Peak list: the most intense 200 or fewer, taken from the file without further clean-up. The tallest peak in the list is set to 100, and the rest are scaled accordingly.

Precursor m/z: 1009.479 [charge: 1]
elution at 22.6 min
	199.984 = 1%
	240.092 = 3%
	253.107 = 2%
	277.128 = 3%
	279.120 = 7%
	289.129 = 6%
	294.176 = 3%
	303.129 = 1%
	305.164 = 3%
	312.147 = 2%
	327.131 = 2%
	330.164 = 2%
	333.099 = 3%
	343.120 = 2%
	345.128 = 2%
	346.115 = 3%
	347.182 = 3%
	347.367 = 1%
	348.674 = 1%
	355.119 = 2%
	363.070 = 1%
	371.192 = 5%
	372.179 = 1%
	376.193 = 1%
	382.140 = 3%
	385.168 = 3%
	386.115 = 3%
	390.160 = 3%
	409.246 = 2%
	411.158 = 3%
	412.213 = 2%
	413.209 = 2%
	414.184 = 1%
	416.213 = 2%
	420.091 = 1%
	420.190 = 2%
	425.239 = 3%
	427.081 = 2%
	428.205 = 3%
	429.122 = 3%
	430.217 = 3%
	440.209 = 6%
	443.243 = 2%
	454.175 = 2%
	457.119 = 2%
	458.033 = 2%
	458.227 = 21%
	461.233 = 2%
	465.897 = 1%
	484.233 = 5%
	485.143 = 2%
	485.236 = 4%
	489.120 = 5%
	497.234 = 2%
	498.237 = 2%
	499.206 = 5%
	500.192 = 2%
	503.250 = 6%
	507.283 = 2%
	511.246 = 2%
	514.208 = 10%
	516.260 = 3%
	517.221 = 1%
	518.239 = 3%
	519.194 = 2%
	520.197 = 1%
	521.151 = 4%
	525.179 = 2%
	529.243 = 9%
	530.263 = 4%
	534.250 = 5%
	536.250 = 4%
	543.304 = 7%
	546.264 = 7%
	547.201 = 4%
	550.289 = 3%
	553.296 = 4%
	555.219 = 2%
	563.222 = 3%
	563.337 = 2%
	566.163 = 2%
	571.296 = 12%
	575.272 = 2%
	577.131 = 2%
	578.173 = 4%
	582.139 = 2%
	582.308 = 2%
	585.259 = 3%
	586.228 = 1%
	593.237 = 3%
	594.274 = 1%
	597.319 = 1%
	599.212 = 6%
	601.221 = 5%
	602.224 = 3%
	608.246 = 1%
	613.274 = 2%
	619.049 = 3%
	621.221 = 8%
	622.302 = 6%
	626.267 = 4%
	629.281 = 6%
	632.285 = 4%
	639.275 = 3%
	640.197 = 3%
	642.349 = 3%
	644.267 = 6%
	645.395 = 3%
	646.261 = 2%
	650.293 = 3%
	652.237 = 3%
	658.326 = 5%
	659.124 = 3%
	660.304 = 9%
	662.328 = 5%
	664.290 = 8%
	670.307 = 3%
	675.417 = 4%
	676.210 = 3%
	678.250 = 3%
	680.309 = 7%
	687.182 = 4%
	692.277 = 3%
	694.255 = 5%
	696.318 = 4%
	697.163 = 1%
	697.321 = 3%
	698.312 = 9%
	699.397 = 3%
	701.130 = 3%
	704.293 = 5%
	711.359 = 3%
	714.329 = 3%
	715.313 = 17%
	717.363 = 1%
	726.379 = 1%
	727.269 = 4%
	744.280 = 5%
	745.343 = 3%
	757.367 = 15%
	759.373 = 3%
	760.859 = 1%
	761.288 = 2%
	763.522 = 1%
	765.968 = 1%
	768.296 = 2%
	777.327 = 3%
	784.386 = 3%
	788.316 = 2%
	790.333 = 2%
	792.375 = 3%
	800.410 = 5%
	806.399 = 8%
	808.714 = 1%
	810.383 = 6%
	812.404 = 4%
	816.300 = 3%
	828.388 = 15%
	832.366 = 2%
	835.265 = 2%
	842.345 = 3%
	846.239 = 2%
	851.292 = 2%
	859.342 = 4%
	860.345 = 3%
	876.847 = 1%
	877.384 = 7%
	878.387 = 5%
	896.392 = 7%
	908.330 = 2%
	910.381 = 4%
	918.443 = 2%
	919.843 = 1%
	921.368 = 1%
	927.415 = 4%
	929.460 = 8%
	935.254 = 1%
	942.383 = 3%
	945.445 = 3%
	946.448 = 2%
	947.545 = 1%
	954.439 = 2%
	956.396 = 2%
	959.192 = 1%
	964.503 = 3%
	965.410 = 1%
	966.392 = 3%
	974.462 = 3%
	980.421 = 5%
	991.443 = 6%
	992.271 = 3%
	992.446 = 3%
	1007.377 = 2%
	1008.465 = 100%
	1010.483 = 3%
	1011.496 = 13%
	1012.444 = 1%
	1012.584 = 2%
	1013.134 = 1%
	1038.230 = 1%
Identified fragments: 253.107 y2, 680.309 y6, 896.392 y8, 330.164 b3, 458.227 b4, 571.296 b5, 642.349 b6, 757.367 b7, 828.388 b8, 534.250 y5-H2O, 662.328 y6-H2O, 440.209 b4-H2O, 553.296 b5-H2O, 810.383 b8-H2O, 543.304 a5, 800.410 a8, 991.443 p-H2O, 371.192 internal EQI, 428.205 internal QIAD, 992.446 p-H2O isotope
Putative IDs:
1. LSEQIADAY [99%]
PTMs: none | Formula: C44H68N10O17 | Intensity explained: 18% | Bond coverage: 7 of 8 | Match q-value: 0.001 | Protein: Torsin-1A-interacting protein 1 (TOR1AIP1, Q5JTV8) | Protein positions: 425-433 | Protein's organism: Homo sapiens | Observed mass: 1008.472 Da | Stretches of unproven order: S2-E3

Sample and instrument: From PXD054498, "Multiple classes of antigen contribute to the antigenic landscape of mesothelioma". Source organism: Homo sapiens. Sample details: material: pleural effusion cells; clinical group: epithelioid malignant pleural mesothelioma; extract: HLA class I peptides (W6/32 immunoprecipitation). Protease: none. Recorded on Bruker Daltonics timsTOF series.